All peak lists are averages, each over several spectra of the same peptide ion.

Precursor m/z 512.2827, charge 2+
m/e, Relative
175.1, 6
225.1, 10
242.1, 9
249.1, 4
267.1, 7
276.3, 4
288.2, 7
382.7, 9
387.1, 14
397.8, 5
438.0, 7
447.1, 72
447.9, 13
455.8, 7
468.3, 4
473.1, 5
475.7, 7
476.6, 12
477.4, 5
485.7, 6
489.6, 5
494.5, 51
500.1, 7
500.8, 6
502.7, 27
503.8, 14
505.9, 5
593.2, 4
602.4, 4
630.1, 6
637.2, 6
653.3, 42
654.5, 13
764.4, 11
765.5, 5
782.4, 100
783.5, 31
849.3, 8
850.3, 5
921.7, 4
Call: IQEHEVIR (99%)
PTMs: none | Formula: C44H74N14O14 | Theoretical neutral mass: 1022.5509 Da | Explained intensity: 47%
Fragment assignments: y1 = 175.1, y2 = 288.2, y3 = 387.1, y5 = 653.3, y6 = 782.4, y7(2+) = 455.8, b2 = 242.1, b5 = 637.2, b7 = 849.3, y6-18 = 764.4, y6-18(2+) = 382.7, b2-17 = 225.1, y6-18 isotope = 765.5, y6 isotope = 783.5

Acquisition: In terms of species, the sample is from Schizosaccharomyces pombe. Fragmentation was carried out by CID. The fragment scans are low resolution (about ±0.5 m/z).